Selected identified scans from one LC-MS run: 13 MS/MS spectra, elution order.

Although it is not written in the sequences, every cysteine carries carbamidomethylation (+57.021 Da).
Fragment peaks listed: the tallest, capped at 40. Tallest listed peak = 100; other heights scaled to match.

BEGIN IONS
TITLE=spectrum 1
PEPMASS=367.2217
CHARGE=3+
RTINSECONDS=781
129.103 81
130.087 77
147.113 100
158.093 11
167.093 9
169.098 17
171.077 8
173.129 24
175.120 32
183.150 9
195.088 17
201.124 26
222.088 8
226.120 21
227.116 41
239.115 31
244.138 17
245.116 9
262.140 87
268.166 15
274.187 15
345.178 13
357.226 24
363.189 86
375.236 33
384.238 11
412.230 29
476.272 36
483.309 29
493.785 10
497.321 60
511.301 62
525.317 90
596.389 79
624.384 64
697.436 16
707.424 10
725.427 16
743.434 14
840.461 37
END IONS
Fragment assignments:
ion	m/z
y1	147.113
y2	262.140
y3	363.189
y4	476.272
y7	743.434
y9++	493.785
b2	201.124
b3	357.226
b5	525.317
b6	624.384
y1-H2O	129.103
y1-NH3	130.087
y2-NH3	245.116
y3-H2O	345.178
y7-H2O	725.427
a2	173.129
a5	497.321
a6	596.389
internal PA	169.098
internal PAV	268.166
internal SRPA	412.230
Rank 1: LSRPAVITDK
Chance of being right: 0.99
Modifications: none
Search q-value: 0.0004
Organism: Homo sapiens
Residues the ladder does not order: P4-A5

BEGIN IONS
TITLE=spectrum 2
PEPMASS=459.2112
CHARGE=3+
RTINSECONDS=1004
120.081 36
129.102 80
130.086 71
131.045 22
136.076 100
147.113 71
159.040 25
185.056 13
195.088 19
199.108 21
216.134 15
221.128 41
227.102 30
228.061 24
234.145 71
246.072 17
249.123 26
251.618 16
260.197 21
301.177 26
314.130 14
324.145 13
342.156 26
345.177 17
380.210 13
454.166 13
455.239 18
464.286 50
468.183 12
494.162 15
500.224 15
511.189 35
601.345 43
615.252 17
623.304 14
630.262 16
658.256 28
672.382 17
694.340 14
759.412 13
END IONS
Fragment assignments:
ion	m/z
y1	147.113
y2	234.145
y5	623.304
y6	694.340
b2	249.123
y1-H2O	129.102
y1-NH3	130.086
y2-H2O	216.134
y3-H2O	345.177
a2	221.128
internal PE-CO	199.108
internal PE	227.102
immonium F	120.081
immonium Y	136.076
Rank 1: TFTCTAAYPESK
Chance of being right: 0.90
Modifications: only the fixed ones
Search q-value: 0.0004
Organism: Homo sapiens
Residues the ladder does not order: T1-F2, T3-A6, Y8-E10

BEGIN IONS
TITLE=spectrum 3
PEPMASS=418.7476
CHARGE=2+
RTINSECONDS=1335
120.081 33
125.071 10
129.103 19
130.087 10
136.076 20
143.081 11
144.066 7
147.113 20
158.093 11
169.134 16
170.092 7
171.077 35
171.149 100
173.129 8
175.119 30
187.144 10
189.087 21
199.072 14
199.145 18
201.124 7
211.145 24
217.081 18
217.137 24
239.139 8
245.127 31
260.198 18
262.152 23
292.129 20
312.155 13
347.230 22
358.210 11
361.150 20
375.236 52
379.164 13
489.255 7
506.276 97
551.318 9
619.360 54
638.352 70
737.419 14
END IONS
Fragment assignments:
ion	m/z
y1	147.113
y2	260.198
y3	347.230
y5	551.318
y6	638.352
y7	737.419
b2	199.145
y1-H2O	129.103
y1-NH3	130.087
y4-NH3++	239.139
a2	171.149
internal SGF	292.129
internal SGFS	379.164
immonium F	120.081
Rank 1: VVSGFSLK
Chance of being right: 0.99
Modifications: none
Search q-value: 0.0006
Organism: Homo sapiens
Residues the ladder does not order: G4-F5

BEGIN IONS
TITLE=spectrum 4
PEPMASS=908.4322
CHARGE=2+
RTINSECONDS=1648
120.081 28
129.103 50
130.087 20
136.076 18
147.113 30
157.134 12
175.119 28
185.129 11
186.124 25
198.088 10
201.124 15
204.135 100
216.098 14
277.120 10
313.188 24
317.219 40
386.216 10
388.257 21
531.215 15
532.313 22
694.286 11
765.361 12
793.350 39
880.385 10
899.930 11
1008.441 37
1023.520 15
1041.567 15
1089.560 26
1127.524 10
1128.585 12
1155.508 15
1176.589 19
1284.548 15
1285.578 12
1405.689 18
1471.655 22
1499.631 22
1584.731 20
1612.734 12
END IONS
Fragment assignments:
ion	m/z
y1	147.113
y2	204.135
y3	317.219
y4	388.257
y6	532.313
y10	1023.520
b5	531.215
b6	694.286
b7	793.350
b8	880.385
b9	1008.441
b10	1155.508
b11	1284.548
b14	1499.631
b15	1612.734
y1-H2O	129.103
y1-NH3	130.087
y2-H2O	186.124
a7	765.361
a14	1471.655
a15	1584.731
p-NH3++	899.930
internal AL-CO	157.134
internal AL	185.129
internal SQ-H2O	198.088
internal SQ	216.098
internal FE	277.120
immonium F	120.081
immonium Y	136.076
Rank 1: DSGRDYVSQFEGSALGK
Chance of being right: 0.99
Modifications: none
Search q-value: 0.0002
Organism: Homo sapiens
Residues the ladder does not order: D1-D5, G12-S13

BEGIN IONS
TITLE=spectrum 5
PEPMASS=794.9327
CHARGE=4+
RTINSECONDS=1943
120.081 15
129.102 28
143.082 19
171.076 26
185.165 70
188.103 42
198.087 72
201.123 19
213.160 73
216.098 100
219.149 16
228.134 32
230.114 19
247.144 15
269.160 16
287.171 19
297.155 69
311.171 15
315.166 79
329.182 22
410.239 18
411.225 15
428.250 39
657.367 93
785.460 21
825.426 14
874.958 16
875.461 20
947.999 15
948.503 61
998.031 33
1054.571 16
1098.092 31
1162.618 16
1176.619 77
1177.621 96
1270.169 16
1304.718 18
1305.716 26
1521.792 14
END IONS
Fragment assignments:
ion	m/z
y6	657.367
y7	785.460
y10	1176.619
y11	1304.718
y16++	947.999
b2	216.098
b3	315.166
b4	428.250
b2-H2O	198.087
b3-H2O	297.155
b4-H2O	410.239
b4-NH3	411.225
a2	188.103
a3	287.171
internal VL-CO	185.165
internal TV	201.123
internal VL	213.160
internal VF-CO	219.149
internal LN	228.134
internal TQ	230.114
internal VF	247.144
internal LNT-H2O	311.171
internal LNT	329.182
immonium F	120.081
y10 13C	1177.621
y11 13C	1305.716
Rank 1: NTVLVLNTQSLVFVQTDKPMYKPGQTVR
Chance of being right: 0.90
Modifications: none
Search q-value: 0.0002
Organism: Homo sapiens
Residues the ladder does not order: N1-T2, V5-V12, F13-D17, P19-Y21, P23-R28

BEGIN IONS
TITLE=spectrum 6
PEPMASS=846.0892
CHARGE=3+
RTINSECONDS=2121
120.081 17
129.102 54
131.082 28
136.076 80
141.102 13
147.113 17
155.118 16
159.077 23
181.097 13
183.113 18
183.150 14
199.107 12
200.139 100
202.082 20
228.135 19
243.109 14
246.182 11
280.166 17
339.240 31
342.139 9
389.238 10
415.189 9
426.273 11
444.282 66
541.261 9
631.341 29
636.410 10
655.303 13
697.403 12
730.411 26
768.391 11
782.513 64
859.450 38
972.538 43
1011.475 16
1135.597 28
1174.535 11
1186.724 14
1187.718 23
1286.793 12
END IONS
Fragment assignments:
ion	m/z
y1	147.113
y3	389.238
y5	631.341
y6	730.411
y7	859.450
y8	972.538
y9	1135.597
b2	228.135
b7	768.391
y1-H2O	129.102
a2	200.139
internal PT-H2O	181.097
internal PT	199.107
internal NQ	243.109
internal PTVNE	541.261
internal PTVNEN	655.303
immonium Y	136.076
Rank 1: NIPTVNENLENYYLEVNQLEK
Chance of being right: 0.90
Modifications: none
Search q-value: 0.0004
Organism: Homo sapiens
Residues the ladder does not order: N1-I2, P3-E7, N8-Y12, N17-Q18, L19-E20

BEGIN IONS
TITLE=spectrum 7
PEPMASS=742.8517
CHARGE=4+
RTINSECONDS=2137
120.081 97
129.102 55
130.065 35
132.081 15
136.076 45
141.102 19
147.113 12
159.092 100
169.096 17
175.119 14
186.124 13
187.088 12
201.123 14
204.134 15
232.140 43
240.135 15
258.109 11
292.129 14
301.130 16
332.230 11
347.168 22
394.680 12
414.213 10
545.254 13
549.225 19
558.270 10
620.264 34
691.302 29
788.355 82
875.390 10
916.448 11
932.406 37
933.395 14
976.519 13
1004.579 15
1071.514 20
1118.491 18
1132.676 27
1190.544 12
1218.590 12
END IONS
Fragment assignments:
ion	m/z
y1	175.119
y2	232.140
y3	347.168
y5	549.225
y6	620.264
y7	691.302
y8	788.355
y8++	394.680
y9	875.390
y10	932.406
y11	1118.491
b5	558.270
b11	1071.514
b12	1218.590
internal PA-CO	141.102
internal PA	169.096
internal PAA	240.135
internal QE	258.109
internal YQ	292.129
immonium F	120.081
immonium Y	136.076
immonium W	159.092
Rank 1: FSSHVGGTLGQFYQEVLWGSPAASDDGR
Chance of being right: 0.90
Modifications: none
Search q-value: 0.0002
Organism: Homo sapiens
Residues the ladder does not order: F1-V5, G6-Q11, Y13-L17, S24-D25

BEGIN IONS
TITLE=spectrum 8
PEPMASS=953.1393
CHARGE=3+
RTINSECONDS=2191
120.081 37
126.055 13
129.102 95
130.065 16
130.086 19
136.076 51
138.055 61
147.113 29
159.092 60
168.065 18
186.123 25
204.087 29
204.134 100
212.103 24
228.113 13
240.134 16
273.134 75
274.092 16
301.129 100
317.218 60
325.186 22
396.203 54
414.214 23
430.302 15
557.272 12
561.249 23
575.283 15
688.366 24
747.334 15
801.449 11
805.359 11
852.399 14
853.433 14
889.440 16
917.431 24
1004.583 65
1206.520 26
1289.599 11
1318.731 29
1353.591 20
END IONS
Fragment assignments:
ion	m/z
y1	147.113
y2	204.134
y3	317.218
y4	430.302
y9	1004.583
y12	1318.731
b2	301.129
b3	414.214
b4	561.249
b5	747.334
b7	917.431
b10	1206.520
b11	1353.591
y1-H2O	129.102
y1-NH3	130.086
y2-H2O	186.123
b3-H2O	396.203
b7-CH4SO	853.433
b11-CH4SO	1289.599
a2	273.134
a7	889.440
internal PN	212.103
internal PNL	325.186
internal PNLSY	575.283
internal PNLSYI	688.366
immonium F	120.081
immonium Y	136.076
immonium W	159.092
Rank 1: HYLM(ox)WGLSSDFWGEKPNLSYIIGK
Chance of being right: 0.99
Modifications: oxidation on M4
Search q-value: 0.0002
Organism: Homo sapiens
Residues the ladder does not order: H1-Y2, G6-L7, S8-D10, G13-K15, P16-Y20

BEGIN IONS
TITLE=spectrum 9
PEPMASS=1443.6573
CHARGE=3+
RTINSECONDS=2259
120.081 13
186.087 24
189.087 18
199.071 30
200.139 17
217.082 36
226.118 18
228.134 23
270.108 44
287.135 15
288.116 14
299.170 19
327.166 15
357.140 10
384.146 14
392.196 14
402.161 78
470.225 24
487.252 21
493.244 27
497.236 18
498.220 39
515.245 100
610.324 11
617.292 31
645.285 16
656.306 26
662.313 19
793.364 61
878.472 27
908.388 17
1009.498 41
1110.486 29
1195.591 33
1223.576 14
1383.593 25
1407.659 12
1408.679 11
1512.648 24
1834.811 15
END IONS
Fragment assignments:
ion	m/z
y4	392.196
y5	493.244
y6	656.306
y7	793.364
y8	908.388
y10	1110.486
y11	1223.576
y12	1383.593
y13	1512.648
b2	217.082
b3	288.116
b4	402.161
b5	515.245
b6	662.313
b2-H2O	199.071
b3-H2O	270.108
b4-H2O	384.146
b5-H2O	497.236
b5-NH3	498.220
b6-NH3	645.285
a2	189.087
a5	487.252
internal AN	186.087
internal NL-CO	200.139
internal PQ	226.118
internal NL	228.134
internal TAN	287.135
internal ANL	299.170
internal PQT	327.166
immonium F	120.081
Rank 1: DTANLFPQTSLTLHMWPDTEGTFNVECLTTDHYTGGMK
Chance of being right: 0.90
Modifications: only the fixed ones
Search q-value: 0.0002
Organism: Homo sapiens
Residues the ladder does not order: D1-T2, P7-V25, G35-K38

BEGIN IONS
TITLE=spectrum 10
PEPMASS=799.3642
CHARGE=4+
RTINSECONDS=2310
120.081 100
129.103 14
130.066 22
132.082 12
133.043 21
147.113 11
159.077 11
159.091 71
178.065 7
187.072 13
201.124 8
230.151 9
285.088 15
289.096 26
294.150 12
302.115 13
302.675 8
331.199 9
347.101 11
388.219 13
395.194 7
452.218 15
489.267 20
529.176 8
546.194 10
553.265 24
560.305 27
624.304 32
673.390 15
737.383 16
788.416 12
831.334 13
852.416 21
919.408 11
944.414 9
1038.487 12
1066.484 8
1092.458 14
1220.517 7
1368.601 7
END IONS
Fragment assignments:
ion	m/z
y1	147.113
y2	294.150
y3	395.194
y4	452.218
y5	553.265
y6	624.304
y7	737.383
y8	852.416
y9	1038.487
b2	187.072
b3	347.101
b5	546.194
b8	831.334
b9	944.414
y1-H2O	129.103
y2-CH4SO	230.151
y3-CH4SO	331.199
y4-CH4SO	388.219
y5-CH4SO	489.267
y6-CH4SO	560.305
y7-CH4SO	673.390
y8-CH4SO	788.416
b5-NH3	529.176
a2	159.077
internal CQ	289.096
internal WD	302.115
immonium F	120.081
immonium C(cam)	133.043
immonium W	159.091
Rank 1: GECQAEGVLFFQGDREWFWDLATGTM(ox)K
Chance of being right: 0.99
Modifications: oxidation on M26
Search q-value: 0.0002
Organism: Homo sapiens
Residues the ladder does not order: G1-E2, Q4-A5, E6-V8, F10-F18

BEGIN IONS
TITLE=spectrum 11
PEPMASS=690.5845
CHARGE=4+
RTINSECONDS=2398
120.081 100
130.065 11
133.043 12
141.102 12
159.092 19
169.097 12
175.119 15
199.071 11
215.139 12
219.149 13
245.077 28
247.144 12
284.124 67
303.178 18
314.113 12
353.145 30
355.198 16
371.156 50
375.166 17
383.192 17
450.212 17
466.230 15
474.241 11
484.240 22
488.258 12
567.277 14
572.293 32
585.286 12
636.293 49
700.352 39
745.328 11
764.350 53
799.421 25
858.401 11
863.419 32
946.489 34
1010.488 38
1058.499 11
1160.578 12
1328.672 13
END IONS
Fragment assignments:
ion	m/z
y1	175.119
y2	303.178
y3	450.212
y4	636.293
y5	764.350
y6	863.419
y7	1010.488
y4-CH4SO	572.293
y5-CH4SO	700.352
y6-CH4SO	799.421
y7-CH4SO	946.489
y9-CH4SO	1160.578
y11-CH4SO	1328.672
b2-H2O	199.071
b4-H2O	371.156
b5-H2O	484.240
b6-H2O	585.286
b8-H2O	858.401
internal PA-CO	141.102
internal PA	169.097
internal TI	215.139
internal VF-CO	219.149
internal VF	247.144
internal PAD	284.124
internal PADV	383.192
internal TCLV	474.241
immonium F	120.081
immonium C(cam)	133.043
immonium W	159.092
Rank 1: ESATITCLVTGFSPADVFVQWM(ox)QR
Chance of being right: 0.90
Modifications: oxidation on M22
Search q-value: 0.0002
Residues the ladder does not order: E1-V17

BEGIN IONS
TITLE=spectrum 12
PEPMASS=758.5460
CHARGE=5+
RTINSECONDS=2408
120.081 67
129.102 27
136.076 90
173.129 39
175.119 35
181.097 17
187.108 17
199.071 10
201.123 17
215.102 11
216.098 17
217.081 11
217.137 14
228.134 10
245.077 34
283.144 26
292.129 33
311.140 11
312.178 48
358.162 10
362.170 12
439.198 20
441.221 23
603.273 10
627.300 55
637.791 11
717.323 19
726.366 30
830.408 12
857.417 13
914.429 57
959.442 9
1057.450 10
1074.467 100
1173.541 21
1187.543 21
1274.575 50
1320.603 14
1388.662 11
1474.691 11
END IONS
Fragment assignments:
ion	m/z
y1	175.119
y2	312.178
y3	441.221
y4	627.300
y5	726.366
y6	857.417
y7	914.429
y9	1187.543
y10	1274.575
y10++	637.791
y12	1474.691
b5	603.273
b6	717.323
b7	830.408
b8	959.442
b9	1074.467
b10	1173.541
b11	1320.603
b9-NH3	1057.450
internal SL-CO	173.129
internal DV-CO	187.108
internal ES-H2O	199.071
internal SL	201.123
internal DV	215.102
internal SQ	216.098
internal ES	217.081
internal NL	228.134
internal ED	245.077
internal FY-CO	283.144
internal YQ	292.129
internal FY	311.140
internal LED	358.162
internal DVF	362.170
internal FYQ	439.198
immonium F	120.081
immonium Y	136.076
Rank 1: VKDMENLEDVFYQMIDESQSLSLCGMVWEHR
Chance of being right: 0.98
Modifications: only the fixed ones
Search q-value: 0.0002
Organism: Homo sapiens
Residues the ladder does not order: V1-E5, Y12-Q19, S20-L21, L23-C24

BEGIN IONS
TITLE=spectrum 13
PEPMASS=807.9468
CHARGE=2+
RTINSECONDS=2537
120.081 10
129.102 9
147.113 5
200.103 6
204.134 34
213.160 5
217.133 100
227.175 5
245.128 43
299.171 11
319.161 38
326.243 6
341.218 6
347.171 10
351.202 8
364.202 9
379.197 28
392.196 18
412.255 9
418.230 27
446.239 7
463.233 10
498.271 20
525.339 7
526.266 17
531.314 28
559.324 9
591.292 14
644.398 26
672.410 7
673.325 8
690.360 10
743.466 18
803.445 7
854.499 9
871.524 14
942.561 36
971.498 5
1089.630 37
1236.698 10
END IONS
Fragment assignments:
ion	m/z
y1	147.113
y2	204.134
y3	319.161
y4	418.230
y5	531.314
y6	644.398
y7	743.466
y8	871.524
y9	942.561
y10	1089.630
y11	1236.698
b4	379.197
b5	526.266
b9	971.498
y1-H2O	129.102
y8-NH3	854.499
a4	351.202
a5	498.271
internal AQ	200.103
internal VL	213.160
internal PF-CO	217.133
internal LL	227.175
internal PF	245.128
internal AQV	299.171
internal VLL	326.243
internal QVL	341.218
internal FAQ	347.171
internal PFF	392.196
internal AQVL	412.255
internal FAQV	446.239
internal PFFA	463.233
internal PFFAQ	591.292
internal PFFAQV	690.360
immonium F	120.081
Rank 1: (pyro)-QGIPFFAQVLLVDGK
Chance of being right: 0.98
Modifications: cyclisation to pyroglutamate on the N-terminus
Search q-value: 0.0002
Organism: Homo sapiens
Residues the ladder does not order: Q1-P4

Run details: Derived from Homo sapiens. Serum proteomes were profiled longitudinally in mother-infant dyads with HLA-conferred type 1 diabetes susceptibility, where infants were weaned to extensively hydrolyzed or regular infant formula. Maternal samples were taken in pregnancy, at delivery and postpartum, and infant samples from cord blood onward, to study feeding effects, dyad correlations and perinatal and age-related changes. Serum diluted in 8 M urea, reduced (DTT), alkylated (IAA), trypsin digested, SepPak desalted; 500 ng on EASY-nLC 1200 with 40 cm C18 column, Q Exactive HF, data-dependent top-15 HCD. Recorded for this sample: material: serum; clinical group: HLA-conferred type 1 diabetes risk; time: time of delivery. Digest: trypsin. MS2 spectra: HCD, acquired on Q Exactive HF.